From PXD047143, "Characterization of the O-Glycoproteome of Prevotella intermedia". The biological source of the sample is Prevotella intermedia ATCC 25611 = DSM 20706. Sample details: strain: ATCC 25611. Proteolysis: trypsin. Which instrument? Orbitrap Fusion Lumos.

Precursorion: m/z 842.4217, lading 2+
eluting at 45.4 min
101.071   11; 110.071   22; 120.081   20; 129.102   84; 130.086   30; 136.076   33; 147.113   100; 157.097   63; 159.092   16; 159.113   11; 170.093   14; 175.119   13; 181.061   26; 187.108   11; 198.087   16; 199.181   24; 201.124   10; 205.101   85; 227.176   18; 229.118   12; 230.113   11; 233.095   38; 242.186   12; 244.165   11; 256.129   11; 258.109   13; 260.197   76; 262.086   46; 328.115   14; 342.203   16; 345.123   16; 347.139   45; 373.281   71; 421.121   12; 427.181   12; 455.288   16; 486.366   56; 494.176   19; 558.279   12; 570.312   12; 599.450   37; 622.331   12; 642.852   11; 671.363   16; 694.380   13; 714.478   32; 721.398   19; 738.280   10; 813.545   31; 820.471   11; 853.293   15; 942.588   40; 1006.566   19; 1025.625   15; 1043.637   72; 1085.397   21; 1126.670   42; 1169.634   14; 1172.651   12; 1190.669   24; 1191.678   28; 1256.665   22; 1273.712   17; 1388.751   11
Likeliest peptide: TMNM[+15.9949]M[+15.9949]TEVDILLIK
Certainty: high
Competing matches: n/a
Modifications: oxidation on M4 and oxidation on M5 | Mass error: -0.3 ppm | Intensity explained: 68% | Bonds covered: 12 of 13 | Precursor neutral mass: 1682.829 Da
Interpreted peaks: 147.113 [y1], 260.197 [y2], 373.281 [y3], 486.366 [y4], 599.450 [y5], 714.478 [y6], 813.545 [y7], 942.588 [y8], 1043.637 [y9], 1190.669 [y10], 233.095 [b2], 347.139 [b3], 494.176 [b4], 1085.397 [b9], 129.102 [y1-H2O], 130.086 [y1-NH3], 242.186 [y2-H2O], 1025.625 [y9-H2O], 1126.670 [y10-CH4SO], 1172.651 [y10-H2O], 1273.712 [y11-CH4SO], 853.293 [b7-H2O], 205.101 [a2], 199.181 [IL-CO internal], 201.124 [EV-CO internal], 227.176 [IL internal], 229.118 [EV internal], 262.086 [NM[+15.9949] internal], 342.203 [DIL internal], 455.288 [DILL internal], 1191.678 [y10 isotope]